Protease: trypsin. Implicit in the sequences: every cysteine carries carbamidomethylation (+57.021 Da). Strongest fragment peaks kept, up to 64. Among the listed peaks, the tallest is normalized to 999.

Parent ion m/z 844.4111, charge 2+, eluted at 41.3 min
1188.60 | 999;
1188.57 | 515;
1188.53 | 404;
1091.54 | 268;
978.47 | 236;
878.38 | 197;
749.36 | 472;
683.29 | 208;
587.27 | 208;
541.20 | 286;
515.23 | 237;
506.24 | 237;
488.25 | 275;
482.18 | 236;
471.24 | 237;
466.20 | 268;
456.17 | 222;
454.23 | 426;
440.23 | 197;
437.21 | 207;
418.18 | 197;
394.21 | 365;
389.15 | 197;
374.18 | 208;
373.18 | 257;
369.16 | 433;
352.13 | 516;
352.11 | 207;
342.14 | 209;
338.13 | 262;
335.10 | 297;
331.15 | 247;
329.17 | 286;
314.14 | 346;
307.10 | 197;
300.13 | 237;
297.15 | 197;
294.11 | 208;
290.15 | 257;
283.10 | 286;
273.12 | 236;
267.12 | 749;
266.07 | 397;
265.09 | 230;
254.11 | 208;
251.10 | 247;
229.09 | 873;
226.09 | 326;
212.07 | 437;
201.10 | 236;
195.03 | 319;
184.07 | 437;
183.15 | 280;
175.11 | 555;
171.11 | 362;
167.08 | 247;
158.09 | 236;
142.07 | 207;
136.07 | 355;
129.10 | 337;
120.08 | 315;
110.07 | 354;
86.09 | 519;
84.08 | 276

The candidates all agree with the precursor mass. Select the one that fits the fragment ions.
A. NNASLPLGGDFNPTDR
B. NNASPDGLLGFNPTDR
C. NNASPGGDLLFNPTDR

A = NNASLPLGGDFNPTDR. Matches (b and y ions) = 8 for A, 6 for B and 6 for C.

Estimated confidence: 0.99
Explained peaks: 229.09 b2, 175.11 y1, 86.09 L/I immonium, 1188.57 y11, 749.36 y6, 212.07 b2-NH3, 369.16 b4-H2O, 314.14 internal PTD, 120.08 F immonium, 283.10 b3-NH3, 488.25 y4, 1091.54 y10, 290.15 y2, 373.18 y3-H2O, 300.13 b3, 471.24 y4-NH3, 158.09 y1-NH3, 201.10 a2, 273.12 y2-NH3, 374.18 y3-NH3